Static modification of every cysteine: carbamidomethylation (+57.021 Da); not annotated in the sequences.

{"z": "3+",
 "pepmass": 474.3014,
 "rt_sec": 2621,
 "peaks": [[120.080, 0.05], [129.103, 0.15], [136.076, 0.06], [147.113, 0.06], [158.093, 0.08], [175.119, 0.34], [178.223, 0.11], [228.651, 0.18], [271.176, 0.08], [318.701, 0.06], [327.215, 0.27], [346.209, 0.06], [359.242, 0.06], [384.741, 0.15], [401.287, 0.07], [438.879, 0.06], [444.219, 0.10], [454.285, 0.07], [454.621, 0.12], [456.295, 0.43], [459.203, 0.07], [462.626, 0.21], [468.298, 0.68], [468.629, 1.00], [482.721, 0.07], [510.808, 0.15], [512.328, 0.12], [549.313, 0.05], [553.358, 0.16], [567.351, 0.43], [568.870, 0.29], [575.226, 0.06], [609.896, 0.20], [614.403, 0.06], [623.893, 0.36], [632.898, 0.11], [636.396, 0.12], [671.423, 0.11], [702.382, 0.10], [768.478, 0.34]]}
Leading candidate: QRLVRPGGGVLLR - 99%
Calculated mass: 1419.8787 Da | Mass error: +2.6 ppm | Bond coverage: 8 of 12 | Measured neutral mass: 1419.882 Da
Marked peaks:
- 158.093: y1-NH3
- 175.119: y1
- 271.176: y2-NH3
- 318.701: b5-NH3^2
- 327.215: b5^2
- 384.741: y8^2
- 401.287: y3
- 468.298: prec-H2O^3
- 468.629: prec-NH3^3
- 510.808: b10^2
- 512.328: y10^2
- 567.351: b11^2
- 568.870: y11^2
- 614.403: y6
- 623.893: b12^2
- 636.396: b5-NH3
- 671.423: y7
- 768.478: y8

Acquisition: Proteolysis: trypsin. Acquisition: HCD on Orbitrap Fusion Lumos.